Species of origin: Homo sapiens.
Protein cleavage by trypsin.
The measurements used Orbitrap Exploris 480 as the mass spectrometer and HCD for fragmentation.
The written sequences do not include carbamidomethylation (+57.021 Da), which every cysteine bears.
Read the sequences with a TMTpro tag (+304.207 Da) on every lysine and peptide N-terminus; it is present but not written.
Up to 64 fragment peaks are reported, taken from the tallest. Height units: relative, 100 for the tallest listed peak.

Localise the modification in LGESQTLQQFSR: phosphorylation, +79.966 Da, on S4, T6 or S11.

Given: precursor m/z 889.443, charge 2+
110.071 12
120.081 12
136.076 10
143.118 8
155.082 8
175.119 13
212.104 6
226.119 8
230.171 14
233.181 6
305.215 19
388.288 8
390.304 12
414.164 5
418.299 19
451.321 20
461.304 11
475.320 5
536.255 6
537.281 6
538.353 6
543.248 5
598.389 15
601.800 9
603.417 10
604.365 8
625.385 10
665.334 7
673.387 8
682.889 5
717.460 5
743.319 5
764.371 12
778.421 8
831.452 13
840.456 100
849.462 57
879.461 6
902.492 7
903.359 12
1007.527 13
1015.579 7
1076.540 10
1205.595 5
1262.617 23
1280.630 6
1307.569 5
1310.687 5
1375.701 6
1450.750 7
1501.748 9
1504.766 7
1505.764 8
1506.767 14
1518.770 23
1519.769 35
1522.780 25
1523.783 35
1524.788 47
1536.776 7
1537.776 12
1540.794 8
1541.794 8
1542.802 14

It is on S4, making the peptide LGES(+79.97)QTLQQFSR. There is a fit between y7 at 879.461 and y8 at 1007.527 and S4, and none between y7 at 879.461 and y8 at 1007.527 and T6. The ions y5 at 665.334, y6 at 778.421 and y8 at 1007.527 fit S4 and not S11.

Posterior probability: 0.99
Assignments:
175.119,y1 +R
537.281,y4 +QFS
665.334,y5 +Q
778.421,y6 +L
879.461,y7 +T
1007.527,y8 +Q
418.299,b1 +L
475.320,b2 +G
604.365,b3 +E
1076.540,y9-H3PO4
1205.595,y10-H3PO4
1262.617,y11-H3PO4
673.387,b4-H3PO4
902.492,b6-H3PO4
1015.579,b7-H3PO4
390.304,a1
840.456,p-H3PO4(2+)
120.081,immonium F
305.215,whole tag